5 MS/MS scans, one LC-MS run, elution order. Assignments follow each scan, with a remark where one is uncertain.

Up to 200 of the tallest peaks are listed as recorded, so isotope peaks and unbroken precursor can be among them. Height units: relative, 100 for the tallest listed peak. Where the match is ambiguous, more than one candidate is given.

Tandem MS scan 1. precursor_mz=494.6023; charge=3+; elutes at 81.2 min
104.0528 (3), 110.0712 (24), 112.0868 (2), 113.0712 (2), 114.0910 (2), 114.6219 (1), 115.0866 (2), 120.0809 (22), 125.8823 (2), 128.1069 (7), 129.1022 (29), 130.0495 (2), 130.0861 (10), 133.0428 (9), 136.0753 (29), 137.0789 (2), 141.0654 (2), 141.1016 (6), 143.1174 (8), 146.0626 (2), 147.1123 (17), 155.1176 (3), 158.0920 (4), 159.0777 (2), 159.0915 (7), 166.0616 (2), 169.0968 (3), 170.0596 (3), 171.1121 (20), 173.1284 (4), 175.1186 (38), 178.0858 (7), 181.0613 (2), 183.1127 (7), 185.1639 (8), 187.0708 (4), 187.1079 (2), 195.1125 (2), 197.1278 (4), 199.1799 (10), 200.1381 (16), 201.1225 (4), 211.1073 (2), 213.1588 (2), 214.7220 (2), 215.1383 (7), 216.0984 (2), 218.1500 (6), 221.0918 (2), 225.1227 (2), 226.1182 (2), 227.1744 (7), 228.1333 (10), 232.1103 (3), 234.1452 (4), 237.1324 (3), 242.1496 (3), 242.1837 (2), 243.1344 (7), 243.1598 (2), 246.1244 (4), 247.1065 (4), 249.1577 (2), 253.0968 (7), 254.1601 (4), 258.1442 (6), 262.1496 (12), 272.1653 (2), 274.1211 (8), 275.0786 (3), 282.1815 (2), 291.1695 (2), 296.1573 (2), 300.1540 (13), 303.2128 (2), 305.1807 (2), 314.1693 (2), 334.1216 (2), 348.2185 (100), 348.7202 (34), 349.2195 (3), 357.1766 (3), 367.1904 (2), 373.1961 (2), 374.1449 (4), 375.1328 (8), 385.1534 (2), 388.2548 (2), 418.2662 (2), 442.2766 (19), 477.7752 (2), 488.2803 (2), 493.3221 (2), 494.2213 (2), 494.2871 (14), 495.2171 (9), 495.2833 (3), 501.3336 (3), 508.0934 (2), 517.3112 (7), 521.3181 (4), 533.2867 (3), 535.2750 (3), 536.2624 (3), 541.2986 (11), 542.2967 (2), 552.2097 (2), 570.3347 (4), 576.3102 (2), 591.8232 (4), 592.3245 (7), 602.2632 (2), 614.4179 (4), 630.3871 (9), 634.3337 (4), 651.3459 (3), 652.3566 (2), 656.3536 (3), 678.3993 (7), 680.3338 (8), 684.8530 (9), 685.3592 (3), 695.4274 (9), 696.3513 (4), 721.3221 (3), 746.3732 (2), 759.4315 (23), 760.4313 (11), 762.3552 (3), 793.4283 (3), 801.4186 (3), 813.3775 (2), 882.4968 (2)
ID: LGELC[+57.0215]VDPRPAVR, probability 99%
Marked peaks: 112.0868 = Imm-R-NH3, 133.0428 = Imm-C(cam), 143.1174 = a2, 158.0920 = y1-NH3, 171.1121 = b2, 175.1186 = y1, 300.1540 = b3, 348.2185 = y6++, 348.7202 = y6++ M+1, 349.2195 = y6++ M+2, 375.1328 = C[+57.0215]VD internal, 442.2766 = y4, 521.3181 = PRPAV internal, 535.2750 = y9++, 591.8232 = y10++, 678.3993 = y6-NH3, 684.8530 = y12++, 685.3592 = y12++ M+1, 695.4274 = y6, 793.4283 = y7-NH3
Likely also present: NLELIQTR/2 at m/z 493.79, with 228.1333 = b2, 357.1766 = b3, 517.3112 = y4, 630.3871 = y5, 759.4315 = y6

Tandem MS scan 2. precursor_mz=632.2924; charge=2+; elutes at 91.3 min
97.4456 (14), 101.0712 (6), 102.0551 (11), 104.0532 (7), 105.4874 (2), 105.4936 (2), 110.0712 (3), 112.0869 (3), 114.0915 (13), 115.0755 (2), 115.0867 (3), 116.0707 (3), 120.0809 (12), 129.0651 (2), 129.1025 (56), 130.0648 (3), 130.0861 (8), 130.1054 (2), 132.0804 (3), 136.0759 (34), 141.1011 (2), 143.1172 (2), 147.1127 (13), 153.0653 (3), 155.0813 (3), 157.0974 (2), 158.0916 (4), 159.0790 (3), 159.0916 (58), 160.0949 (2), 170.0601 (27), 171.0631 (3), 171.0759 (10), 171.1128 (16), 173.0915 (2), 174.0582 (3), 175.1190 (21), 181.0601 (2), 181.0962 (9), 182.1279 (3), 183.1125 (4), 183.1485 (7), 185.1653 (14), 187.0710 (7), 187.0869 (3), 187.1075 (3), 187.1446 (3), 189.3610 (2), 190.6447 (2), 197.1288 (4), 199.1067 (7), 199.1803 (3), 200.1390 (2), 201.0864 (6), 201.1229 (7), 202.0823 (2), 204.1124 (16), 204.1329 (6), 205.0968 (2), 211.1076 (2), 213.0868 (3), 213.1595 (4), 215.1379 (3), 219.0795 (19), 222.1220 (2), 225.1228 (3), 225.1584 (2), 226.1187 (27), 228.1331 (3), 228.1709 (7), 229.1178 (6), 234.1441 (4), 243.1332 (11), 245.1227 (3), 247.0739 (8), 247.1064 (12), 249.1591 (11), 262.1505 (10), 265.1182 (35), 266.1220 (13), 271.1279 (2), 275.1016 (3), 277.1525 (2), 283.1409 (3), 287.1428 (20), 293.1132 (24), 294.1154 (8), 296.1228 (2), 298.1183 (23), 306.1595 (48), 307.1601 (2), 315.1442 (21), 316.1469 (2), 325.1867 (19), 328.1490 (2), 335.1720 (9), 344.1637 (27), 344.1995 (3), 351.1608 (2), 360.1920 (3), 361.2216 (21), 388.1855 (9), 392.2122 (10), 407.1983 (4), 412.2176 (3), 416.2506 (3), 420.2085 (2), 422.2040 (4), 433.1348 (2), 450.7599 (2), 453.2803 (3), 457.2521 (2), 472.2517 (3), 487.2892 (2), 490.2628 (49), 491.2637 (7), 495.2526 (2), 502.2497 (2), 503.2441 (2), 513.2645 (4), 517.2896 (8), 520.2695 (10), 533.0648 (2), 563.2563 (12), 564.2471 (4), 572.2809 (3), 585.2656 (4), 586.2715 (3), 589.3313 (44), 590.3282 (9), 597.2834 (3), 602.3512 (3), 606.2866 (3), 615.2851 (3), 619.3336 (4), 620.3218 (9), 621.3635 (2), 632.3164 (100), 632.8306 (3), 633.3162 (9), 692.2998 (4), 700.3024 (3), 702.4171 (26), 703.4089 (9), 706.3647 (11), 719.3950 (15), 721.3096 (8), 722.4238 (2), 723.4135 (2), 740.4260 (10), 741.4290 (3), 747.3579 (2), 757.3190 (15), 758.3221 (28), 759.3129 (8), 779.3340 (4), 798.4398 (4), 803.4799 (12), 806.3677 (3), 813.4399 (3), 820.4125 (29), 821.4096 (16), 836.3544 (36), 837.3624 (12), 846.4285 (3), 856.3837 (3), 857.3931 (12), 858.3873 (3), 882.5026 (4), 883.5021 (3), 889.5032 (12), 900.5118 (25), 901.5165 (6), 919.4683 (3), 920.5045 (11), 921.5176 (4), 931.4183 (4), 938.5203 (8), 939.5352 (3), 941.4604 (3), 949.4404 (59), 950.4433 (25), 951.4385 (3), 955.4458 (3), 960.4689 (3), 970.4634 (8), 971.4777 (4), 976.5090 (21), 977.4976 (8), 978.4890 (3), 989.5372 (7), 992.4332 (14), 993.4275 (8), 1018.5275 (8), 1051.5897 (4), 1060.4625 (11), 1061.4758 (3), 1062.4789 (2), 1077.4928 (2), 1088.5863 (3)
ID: WQLGSEAADMR, probability 99%
Marked peaks: 101.0712 = Imm-Q, 102.0551 = Imm-E, 104.0532 = Imm-M, 112.0869 = Imm-R-NH3, 158.0916 = y1-NH3, 159.0916 = Imm-W, 160.0949 = Imm-W M+1, 175.1190 = y1, 298.1183 = b2-NH3, 306.1595 = y2, 307.1601 = y2 M+1, 315.1442 = b2, 316.1469 = b2 M+1, 563.2563 = y5, 572.2809 = b5, 692.2998 = y6, 779.3340 = y7, 836.3544 = y8, 837.3624 = y8 M+1, 931.4183 = y9-H2O, 949.4404 = y9, 950.4433 = y9 M+1, 951.4385 = y9 M+2, 1060.4625 = y10-NH3, 1077.4928 = y10

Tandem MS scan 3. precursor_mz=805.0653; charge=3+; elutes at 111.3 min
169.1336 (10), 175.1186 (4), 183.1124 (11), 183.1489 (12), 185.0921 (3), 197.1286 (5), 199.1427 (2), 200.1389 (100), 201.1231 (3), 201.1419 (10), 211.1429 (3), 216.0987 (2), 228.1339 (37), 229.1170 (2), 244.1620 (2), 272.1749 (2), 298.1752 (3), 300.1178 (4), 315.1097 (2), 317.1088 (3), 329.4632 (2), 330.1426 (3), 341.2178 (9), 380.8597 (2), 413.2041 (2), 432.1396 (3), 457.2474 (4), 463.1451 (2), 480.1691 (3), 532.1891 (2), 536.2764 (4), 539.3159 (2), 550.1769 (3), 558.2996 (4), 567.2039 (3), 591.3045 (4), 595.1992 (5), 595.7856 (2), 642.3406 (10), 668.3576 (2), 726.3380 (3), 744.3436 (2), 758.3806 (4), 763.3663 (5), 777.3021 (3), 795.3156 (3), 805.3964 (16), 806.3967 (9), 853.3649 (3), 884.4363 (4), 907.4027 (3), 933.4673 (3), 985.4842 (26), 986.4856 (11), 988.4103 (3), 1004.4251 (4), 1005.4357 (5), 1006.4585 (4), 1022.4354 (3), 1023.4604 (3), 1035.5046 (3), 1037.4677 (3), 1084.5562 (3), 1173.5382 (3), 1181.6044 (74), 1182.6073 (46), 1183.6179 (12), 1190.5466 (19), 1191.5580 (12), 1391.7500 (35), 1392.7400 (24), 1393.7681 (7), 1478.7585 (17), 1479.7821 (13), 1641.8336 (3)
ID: NILDSDNYSPIPVTSEETYKK, probability 99%
Marked peaks: 169.1336 = PV-CO internal, 183.1124 = VT-H2O internal, 183.1489 = PI-CO internal, 185.0921 = SP internal, 197.1286 = PV internal, 200.1389 = a2, 201.1231 = VT internal, 201.1419 = a2 M+1, 211.1429 = PI internal, 228.1339 = b2, 229.1170 = LD internal, 298.1752 = SPI internal, 317.1088 = SDN internal, 341.2178 = b3, 480.1691 = SDNY internal, 539.3159 = y4, 591.3045 = y10++, 668.3576 = y5, 884.4363 = y7, 985.4842 = y8, 986.4856 = y8 M+1, 1004.4251 = b9-H2O, 1005.4357 = b9-H2O M+1, 1022.4354 = b9, 1084.5562 = y9, 1181.6044 = y10, 1182.6073 = y10 M+1, 1183.6179 = y10 M+2, 1391.7500 = y12, 1478.7585 = y13, 1641.8336 = y14

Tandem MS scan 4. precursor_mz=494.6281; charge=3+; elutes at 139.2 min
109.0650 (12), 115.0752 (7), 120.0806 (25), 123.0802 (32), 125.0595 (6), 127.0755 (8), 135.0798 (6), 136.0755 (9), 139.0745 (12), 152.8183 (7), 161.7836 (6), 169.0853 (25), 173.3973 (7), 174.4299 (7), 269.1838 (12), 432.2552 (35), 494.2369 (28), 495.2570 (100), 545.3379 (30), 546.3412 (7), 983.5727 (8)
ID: LAQVSPELVLASVR, probability 60%
Marked peaks: 432.2552 = y4, 545.3379 = y5, 546.3412 = y5 M+1, 983.5727 = y9

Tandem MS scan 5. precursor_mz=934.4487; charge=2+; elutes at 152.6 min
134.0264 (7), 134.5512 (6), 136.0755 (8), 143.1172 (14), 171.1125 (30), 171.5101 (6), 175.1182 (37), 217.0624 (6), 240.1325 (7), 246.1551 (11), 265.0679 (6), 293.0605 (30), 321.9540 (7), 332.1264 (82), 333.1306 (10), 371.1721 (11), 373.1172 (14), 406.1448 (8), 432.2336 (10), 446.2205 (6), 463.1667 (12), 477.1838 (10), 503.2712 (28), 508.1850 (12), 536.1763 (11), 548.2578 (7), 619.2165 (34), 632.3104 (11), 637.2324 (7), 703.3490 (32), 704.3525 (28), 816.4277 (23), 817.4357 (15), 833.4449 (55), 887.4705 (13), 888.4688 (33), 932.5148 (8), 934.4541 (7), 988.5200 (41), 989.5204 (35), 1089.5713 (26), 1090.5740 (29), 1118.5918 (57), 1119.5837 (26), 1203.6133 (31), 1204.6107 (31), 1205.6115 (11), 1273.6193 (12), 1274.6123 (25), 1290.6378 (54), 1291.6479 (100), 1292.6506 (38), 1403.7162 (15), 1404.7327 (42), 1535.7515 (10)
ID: [-17.0265]-QM[+15.9949]NYTIGEVPISFVDR, probability 90%
Marked peaks: 136.0755 = Imm-Y, 175.1182 = y1, 373.1172 = b3, 508.1850 = a4, 536.1763 = b4, 619.2165 = b5-H2O, 637.2324 = b5, 816.4277 = y7-NH3, 817.4357 = y7-NH3 M+1, 833.4449 = y7, 932.5148 = y8, 1118.5918 = y10

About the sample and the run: The sample was taken from Mus musculus. Sample conditions: material: whole brain lysate immunoprecipitate; treatment: anti-Gαo IP, GDP; dose: 100 µM nucleotide; extract: gel plug in-gel tryptic digest. The protease here was trypsin. Recorded with HCD fragmentation (instrument: Q Exactive Plus).